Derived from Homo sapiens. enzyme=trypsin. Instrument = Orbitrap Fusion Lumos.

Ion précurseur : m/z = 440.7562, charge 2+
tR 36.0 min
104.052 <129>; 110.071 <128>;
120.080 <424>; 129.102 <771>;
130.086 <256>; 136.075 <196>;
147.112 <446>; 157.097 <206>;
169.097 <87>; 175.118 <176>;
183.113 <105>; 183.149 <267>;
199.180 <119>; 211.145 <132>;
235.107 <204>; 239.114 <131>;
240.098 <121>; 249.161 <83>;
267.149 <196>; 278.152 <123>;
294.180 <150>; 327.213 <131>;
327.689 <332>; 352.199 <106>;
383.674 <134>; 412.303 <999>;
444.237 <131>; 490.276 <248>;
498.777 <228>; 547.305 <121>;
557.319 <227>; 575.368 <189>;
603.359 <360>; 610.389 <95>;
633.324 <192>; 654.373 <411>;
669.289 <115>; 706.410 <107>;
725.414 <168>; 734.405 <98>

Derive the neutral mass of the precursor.
879.498 Da. Working: subtract the proton mass 1.00728 from the m/z, then multiply by 2.

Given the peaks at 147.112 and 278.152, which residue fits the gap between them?
The peaks are 131.040 apart, matching methionine (M) with residue mass 131.040.

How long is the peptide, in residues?
Its length is 7 residues.

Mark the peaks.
{"y1+ +K": 147.112, "y2+ +M": 278.152, "b4+": 490.276, "b5+ +L": 603.359, "b6+ +M": 734.405, "y1-H2O+": 129.102, "y1-NH3+": 130.086, "a5+": 575.368, "immonium M": 104.052, "immonium Y": 136.075}

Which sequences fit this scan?
RGYLLMK
P(correct): 90%

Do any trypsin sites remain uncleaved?
The missed-cleavage count is 1, with no cut after R1.

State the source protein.
G-protein coupled receptor-associated protein LMBRD2 (LMBRD2, Q68DH5), residues 219 to 225.